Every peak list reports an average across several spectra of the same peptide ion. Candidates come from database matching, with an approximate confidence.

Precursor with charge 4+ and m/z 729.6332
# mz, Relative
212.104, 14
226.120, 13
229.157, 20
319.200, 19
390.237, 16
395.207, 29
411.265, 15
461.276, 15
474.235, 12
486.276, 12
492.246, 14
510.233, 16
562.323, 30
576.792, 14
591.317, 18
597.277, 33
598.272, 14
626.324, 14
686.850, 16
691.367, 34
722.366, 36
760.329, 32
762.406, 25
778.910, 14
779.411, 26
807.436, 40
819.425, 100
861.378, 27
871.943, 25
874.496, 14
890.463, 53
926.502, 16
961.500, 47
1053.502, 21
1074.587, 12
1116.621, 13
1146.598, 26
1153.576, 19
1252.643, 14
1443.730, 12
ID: AGYSLVVADRNPEAIADVIAAGAETAATAK
Estimated confidence: almost certain
PTMs: none
Residues the ladder does not order: A1-L5, V7-N11, P12-E13, A16-D17, T28-K30
Annotation: {"int. NP": 212.104, "y3": 319.200, "y4": 390.237, "y5": 461.276, "b5-H2O": 474.235, "b5": 492.246, "y6": 562.323, "b6": 591.317, "b13++": 686.850, "y7": 691.367, "b14++": 722.366, "y8": 762.406, "b15++": 778.910, "b15++ isotope": 779.411, "y9": 819.425, "b17++": 871.943, "y10": 890.463, "y11": 961.500, "y12": 1074.587, "b11": 1146.598, "b14": 1443.730}

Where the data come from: The biological material was derived from Escherichia coli. The data were collected using HCD fragmentation.